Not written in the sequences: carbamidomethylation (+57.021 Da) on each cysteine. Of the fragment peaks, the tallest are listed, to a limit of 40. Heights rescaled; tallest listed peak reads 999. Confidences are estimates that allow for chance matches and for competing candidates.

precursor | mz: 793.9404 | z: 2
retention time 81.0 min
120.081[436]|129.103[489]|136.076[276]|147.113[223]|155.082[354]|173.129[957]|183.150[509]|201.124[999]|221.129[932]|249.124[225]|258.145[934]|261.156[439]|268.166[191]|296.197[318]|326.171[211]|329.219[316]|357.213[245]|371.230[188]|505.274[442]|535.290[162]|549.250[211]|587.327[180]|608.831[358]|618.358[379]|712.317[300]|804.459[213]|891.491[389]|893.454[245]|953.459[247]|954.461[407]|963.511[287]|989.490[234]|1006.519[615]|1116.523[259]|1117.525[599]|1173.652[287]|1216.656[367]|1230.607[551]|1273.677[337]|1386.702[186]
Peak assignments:
201.124: b2
173.129: a2
1006.519: y9
129.103: y1-H2O
505.274: y4
891.491: y8
618.358: y5
1216.656: y11
608.831: y11 2+
1273.677: y12
296.197: b3-H2O
989.490: y9-NH3
147.113: y1
804.459: y7
326.171: int. PID
268.166: int. LGP
371.230: b4
Possible identities:
1) LSLGPIDSSVLSRN[+0.9840]K, high, 95%
From protein: Monoglyceride lipase (MGLL, Q99685)
Location: 174-188
Order not fixed by the main ion series: L1-S2, P5-I6, S9-V10, S12-N14
Probably mixed in: SLGVLYLQYGDETK/2 at m/z 793.41, with b3 258.145, b4 357.213, y5 549.250, y6 712.317, y8 953.459, y9 1116.523

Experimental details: Derived from Homo sapiens. Dissociation method: HCD.